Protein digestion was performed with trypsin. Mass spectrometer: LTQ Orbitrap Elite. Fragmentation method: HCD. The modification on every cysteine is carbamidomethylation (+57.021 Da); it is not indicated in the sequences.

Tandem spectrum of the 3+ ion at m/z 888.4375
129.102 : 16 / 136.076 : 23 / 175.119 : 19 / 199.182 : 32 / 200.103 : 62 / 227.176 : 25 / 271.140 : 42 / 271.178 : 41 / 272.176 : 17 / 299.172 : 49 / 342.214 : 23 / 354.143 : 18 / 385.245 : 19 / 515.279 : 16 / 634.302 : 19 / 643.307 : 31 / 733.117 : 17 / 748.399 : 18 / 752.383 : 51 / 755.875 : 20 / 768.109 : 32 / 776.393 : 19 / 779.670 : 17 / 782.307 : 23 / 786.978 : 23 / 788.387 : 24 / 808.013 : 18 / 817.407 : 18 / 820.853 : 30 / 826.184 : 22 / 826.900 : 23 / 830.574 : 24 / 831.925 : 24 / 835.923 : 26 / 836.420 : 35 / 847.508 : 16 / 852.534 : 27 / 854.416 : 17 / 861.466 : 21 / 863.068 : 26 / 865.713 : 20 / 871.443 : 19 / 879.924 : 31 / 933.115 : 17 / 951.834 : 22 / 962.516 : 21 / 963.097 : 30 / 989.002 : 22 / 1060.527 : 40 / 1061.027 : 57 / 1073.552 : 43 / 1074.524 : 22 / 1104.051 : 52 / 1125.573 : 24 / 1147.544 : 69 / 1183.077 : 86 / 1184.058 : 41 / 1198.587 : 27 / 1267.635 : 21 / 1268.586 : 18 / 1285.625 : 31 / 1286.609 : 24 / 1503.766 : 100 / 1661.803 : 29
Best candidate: AGAVASSGSSVQSAPGSHYTLQLSSASR - 90%
Modified residues: none
Formula: C110H179N35O42
Theoretical neutral mass: 2662.2947 Da
Peak labels:
1503.766 → y14
1183.077 → y24++
1147.544 → y23++
200.103 → b3
1061.027 → y21++ 13C
1104.051 → y22++
752.383 → y14++
299.172 → b4
271.178 → a4
1060.527 → y21++
1661.803 → y16
1125.573 → y10
136.076 → immonium Y
861.466 → y8
962.516 → y9
175.119 → y1
748.399 → y7